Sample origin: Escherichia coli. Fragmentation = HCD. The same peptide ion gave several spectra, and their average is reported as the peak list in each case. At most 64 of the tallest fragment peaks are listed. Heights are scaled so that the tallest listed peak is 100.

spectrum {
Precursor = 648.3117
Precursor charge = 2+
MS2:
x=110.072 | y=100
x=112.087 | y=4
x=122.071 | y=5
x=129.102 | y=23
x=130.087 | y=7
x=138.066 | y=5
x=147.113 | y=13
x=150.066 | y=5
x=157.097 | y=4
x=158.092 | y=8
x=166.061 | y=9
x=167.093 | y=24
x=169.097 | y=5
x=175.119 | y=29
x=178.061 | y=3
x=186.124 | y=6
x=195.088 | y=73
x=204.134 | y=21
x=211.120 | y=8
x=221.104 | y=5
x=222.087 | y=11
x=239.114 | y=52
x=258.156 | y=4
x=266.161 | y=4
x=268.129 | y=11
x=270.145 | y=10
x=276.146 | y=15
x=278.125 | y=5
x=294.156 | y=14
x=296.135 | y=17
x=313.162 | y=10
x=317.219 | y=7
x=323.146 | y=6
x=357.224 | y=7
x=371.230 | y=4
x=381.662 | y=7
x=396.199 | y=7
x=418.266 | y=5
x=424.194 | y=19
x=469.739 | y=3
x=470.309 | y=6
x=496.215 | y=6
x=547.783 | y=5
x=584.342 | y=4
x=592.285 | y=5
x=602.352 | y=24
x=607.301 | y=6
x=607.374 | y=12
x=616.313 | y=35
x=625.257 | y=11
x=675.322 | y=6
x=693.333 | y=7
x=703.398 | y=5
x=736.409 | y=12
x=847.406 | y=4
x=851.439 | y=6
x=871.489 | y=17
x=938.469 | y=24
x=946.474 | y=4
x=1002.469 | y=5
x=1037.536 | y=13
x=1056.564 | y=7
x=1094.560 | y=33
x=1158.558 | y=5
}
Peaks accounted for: y(1)+ = 175.119, y(8)+ = 1002.469, y(10)+ = 1158.558, b(2)+ = 195.088, b(3)+ = 294.156, b(5)+ = 496.215, b(6)+ = 625.257, b(7)++ = 381.662, y(1)-NH3+ = 158.092, y(2)-CH4SO+ = 258.156, y(3)-CH4SO+ = 357.224, y(4)-CH4SO+ = 470.309, y(5)-CH4SO+ = 607.374, y(6)-CH4SO+ = 736.409, y(7)-CH4SO+ = 851.439, y(8)-CH4SO+ = 938.469, y(9)-CH4SO+ = 1037.536, y(10)-CH4SO+ = 1094.560, b(3)-H2O+ = 276.146, a(2)+ = 167.093, a(3)+ = 266.161, prec-CH4SO++ = 616.313, immonium H = 110.072, immonium R-NH3 = 112.087
Possible sequences: {"HGVSDEHIVM(+15.99)R": 0.99}
PTMs: oxidation on M10; Elemental formula: C53H86N18O18S; Monoisotopic mass: 1294.6088 Da; Matched intensity: 55%; Backbone bonds with an ion: 7 of 10; From protein: Sulfite reductase [NADPH] hemoprotein beta-component (cysI, P17846); Location: 465-475; Organism: Escherichia coli; Order not fixed by the main ion series: S4-D5, I8-M10